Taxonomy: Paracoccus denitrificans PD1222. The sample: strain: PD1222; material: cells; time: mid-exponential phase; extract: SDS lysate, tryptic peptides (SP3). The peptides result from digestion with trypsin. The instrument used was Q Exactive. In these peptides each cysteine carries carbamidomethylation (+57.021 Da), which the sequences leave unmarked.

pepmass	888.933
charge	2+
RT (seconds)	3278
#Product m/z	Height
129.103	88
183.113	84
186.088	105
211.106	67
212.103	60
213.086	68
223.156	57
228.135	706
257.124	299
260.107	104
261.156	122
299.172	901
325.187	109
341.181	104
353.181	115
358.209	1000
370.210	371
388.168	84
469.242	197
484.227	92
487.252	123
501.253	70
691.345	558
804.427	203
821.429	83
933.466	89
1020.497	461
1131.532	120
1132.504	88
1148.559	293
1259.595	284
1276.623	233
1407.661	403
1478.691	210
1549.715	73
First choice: LNAAMQQSEIGFEPNK, 99%
Mods: none
Chemical formula: C76H121N21O26S
Backbone bonds with an ion: 12 of 15
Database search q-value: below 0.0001
Observed mass: 1775.851 Da
Residues the ladder does not order: L1-N2, G11-F12, N15-K16
Assigned peaks:
129.103: y1-18
186.088: internal NA
211.106: b2-17
212.103: internal PN
228.135: b2
257.124: internal QQ
260.107: internal MQ
261.156: y2
299.172: b3
341.181: y3-17
353.181: b4-17
358.209: y3
370.210: b4
388.168: internal MQQ
469.242: y4-18
484.227: b5-17
487.252: y4
501.253: b5
691.345: y6
804.427: y7
933.466: y8
1020.497: y9
1131.532: y10-17
1148.559: y10
1259.595: y11-17
1276.623: y11
1407.661: y12
1478.691: y13
1549.715: y14